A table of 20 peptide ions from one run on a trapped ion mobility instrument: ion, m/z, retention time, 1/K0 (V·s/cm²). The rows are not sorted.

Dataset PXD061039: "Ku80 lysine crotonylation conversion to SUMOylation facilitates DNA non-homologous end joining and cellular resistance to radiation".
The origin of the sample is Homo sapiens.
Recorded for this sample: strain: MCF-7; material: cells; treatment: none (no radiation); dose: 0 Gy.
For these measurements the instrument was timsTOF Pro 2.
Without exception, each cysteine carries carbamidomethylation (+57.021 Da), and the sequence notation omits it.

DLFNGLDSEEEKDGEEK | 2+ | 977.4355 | 34.3 min | 1.183
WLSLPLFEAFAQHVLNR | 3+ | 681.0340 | 87.5 min | 0.935
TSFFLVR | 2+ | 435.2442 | 40.4 min | 0.784
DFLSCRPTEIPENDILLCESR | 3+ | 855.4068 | 62.2 min | 0.942
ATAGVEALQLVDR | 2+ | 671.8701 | 43.0 min | 0.958
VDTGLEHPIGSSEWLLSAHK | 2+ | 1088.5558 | 44.6 min | 1.245
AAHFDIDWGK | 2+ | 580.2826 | 29.4 min | 0.915
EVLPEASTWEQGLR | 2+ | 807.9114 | 49.7 min | 1.053
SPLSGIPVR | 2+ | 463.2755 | 26.3 min | 0.820
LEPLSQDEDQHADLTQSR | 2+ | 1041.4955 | 21.3 min | 1.186
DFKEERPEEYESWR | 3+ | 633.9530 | 23.5 min | 0.857
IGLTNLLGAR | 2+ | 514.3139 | 50.6 min | 0.857
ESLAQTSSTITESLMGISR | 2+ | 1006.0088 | 69.8 min | 1.175
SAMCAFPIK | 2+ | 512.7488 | 29.1 min | 0.830
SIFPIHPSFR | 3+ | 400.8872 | 40.4 min | 0.770
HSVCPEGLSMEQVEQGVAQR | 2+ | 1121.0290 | 36.5 min | 1.213
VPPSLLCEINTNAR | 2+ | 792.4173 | 44.0 min | 1.058
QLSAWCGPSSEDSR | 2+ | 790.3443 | 20.7 min | 1.031
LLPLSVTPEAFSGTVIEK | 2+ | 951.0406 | 73.0 min | 1.171
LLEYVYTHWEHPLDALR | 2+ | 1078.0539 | 64.9 min | 1.285